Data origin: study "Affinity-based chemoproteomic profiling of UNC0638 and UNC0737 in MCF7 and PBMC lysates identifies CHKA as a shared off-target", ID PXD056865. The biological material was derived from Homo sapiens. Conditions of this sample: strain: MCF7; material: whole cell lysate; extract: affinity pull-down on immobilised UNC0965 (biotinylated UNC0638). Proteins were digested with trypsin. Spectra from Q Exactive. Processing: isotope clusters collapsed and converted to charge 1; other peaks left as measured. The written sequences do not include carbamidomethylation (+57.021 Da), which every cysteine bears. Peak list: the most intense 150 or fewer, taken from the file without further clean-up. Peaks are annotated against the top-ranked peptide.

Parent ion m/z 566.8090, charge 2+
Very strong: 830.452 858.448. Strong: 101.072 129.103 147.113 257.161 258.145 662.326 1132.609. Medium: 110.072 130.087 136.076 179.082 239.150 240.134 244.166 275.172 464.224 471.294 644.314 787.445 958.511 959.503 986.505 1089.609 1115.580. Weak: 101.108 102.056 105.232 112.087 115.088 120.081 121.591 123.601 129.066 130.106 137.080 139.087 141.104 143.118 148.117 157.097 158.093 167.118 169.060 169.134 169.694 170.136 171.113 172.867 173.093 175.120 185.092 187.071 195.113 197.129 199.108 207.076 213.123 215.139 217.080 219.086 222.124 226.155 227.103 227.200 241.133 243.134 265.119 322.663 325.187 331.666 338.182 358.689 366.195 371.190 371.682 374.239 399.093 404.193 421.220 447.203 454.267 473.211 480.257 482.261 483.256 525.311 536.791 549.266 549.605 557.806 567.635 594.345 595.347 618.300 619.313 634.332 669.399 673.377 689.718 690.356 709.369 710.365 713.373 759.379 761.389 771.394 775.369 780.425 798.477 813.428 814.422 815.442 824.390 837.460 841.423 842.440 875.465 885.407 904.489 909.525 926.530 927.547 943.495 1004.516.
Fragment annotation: y1 at 147.113, y2 at 275.172, y3 at 374.239, y4 at 471.294, y6 at 669.399, b1 at 207.076, b3 at 464.224, b5 at 662.326, b5 2+ at 331.666, b6 at 759.379, b7 at 858.448, b8 at 986.505, y1-H2O at 129.103, y1-NH3 at 130.087, y2-H2O at 257.161, y2-NH3 at 258.145, y4-NH3 at 454.267, y8-NH3 at 909.525, b3-NH3 at 447.203, b5-H2O at 644.314, b5-H2O 2+ at 322.663, b6-H2O 2+ at 371.190, b6-NH3 2+ at 371.682, b7-NH3 at 841.423, a1 at 179.082, a5 at 634.332, a7 at 830.452, a8 at 958.511, precursor-H2O 2+ at 557.806, precursor at 1132.609, PV-CO internal at 169.134, PT-CO internal at 171.113, PV internal at 197.129, PT internal at 199.108, PVQ internal at 325.187, Q immonium at 101.072, K immonium at 101.108, R-NH3 immonium at 112.087, Y immonium at 136.076, y1-H2O isotope at 130.106, Y immonium isotope at 137.080, y1 isotope at 148.117, PV-CO internal isotope at 170.136
Rank 1: (+43.01)-YTRPTPVQK
Confidence: very likely
Lower-ranked matches: nothing close
Modifications: carbamylation on the N-terminus; Chemical formula: C50H81N15O15; Precursor error: -0.2 ppm; Share of listed intensity explained: 72%; Backbone bonds with an ion: 6 of 8; Residues the ladder does not order: T2-R3, P4-T5